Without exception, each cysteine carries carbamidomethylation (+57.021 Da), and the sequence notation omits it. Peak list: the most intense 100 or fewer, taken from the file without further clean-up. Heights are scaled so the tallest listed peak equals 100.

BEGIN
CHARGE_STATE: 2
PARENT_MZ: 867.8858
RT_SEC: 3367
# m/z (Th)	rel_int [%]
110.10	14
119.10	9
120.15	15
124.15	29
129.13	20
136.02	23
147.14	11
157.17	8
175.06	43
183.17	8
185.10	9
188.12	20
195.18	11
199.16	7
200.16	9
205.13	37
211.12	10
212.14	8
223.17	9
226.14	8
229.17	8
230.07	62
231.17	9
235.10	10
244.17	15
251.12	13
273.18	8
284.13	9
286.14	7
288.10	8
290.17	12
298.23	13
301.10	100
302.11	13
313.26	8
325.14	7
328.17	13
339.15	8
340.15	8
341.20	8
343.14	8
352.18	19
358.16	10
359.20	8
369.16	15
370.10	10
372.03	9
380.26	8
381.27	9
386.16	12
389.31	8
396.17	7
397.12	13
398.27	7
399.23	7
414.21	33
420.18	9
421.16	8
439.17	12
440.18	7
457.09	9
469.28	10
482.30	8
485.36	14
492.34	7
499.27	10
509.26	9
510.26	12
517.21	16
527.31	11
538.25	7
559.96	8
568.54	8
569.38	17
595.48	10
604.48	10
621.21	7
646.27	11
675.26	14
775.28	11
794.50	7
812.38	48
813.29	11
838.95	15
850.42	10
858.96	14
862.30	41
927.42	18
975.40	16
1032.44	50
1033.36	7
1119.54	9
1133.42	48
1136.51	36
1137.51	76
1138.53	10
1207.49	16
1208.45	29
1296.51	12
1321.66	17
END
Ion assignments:
| m/z | ion |
|---|---|
| 1032.44 | y9 |
| 1133.42 | y10 |
| 175.06 | y1 |
| 862.30 | y7 |
| 205.13 | b2 |
| 136.02 | imm. Y |
| 352.18 | b3 |
| 517.21 | y4 |
| 975.40 | y8 |
| 120.15 | imm. F |
| 675.26 | a6 |
| 858.96 | precursor-18^2 |
| 1296.51 | y11 |
| 290.17 | y2 |
| 439.17 | b4 |
| 646.27 | y5 |
| 775.28 | y6 |
| 389.31 | y3 |
| 273.18 | y2-17 |
| 1033.36 | y9 isotope |
Peptide call: GM[Oxidation]FSYTGLSEEQVDR
Match probability: 99%
PTMs: oxidation on M2 | Elemental formula: C73H111N19O28S | Share of listed intensity explained: 27% | Cleavages seen: 13 of 14 | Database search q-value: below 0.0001 | Observed mass: 1733.757 Da | Residues whose order the peaks leave open: G1-M2

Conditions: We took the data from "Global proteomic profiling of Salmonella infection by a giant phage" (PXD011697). Species of origin: Salmonella phage SPN3US. Recorded for this sample: material: cells; medium: M9CA medium with glucose. Digestion protease: trypsin. Tandem mass spectra were obtained on Orbitrap Fusion Lumos. Fragments were measured at unit resolution, so match them within 0.5 m/z.